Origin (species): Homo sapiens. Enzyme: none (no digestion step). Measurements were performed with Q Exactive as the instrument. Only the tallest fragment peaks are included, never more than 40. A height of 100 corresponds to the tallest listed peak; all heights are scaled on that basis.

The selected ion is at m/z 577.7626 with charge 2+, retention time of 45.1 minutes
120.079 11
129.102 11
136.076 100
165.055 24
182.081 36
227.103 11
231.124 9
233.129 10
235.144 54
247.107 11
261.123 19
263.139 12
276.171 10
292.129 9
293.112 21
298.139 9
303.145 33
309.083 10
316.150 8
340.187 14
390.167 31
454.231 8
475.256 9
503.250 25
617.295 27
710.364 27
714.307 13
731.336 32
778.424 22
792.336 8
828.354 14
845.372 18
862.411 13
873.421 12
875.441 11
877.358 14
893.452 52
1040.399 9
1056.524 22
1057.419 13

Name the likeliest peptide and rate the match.
* YPELNNNQY (firm, 98%)

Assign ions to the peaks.
136.076 -> Y immonium | 182.081 -> y(1) | 227.103 -> internal PE | 233.129 -> a(2) | 261.123 -> b(2) | 292.129 -> y(2)-H2O | 293.112 -> y(2)-NH3 | 340.187 -> internal PEL | 390.167 -> b(3) | 454.231 -> internal PELN | 475.256 -> a(4) | 503.250 -> b(4) | 617.295 -> b(5) | 714.307 -> b(6)-NH3 | 731.336 -> b(6) | 828.354 -> b(7)-NH3 | 845.372 -> b(7)

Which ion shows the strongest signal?
m/z 136.076 is labelled Y immonium, which refers to the immonium ion of tyrosine.

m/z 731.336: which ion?
Peak m/z 731.336 -> b(6): the first 6 residues (YPELNN), charge 1+.

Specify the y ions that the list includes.
y1.

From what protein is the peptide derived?
Dual specificity protein phosphatase CDC14A (CDC14A, Q9UNH5), residues 528 to 536.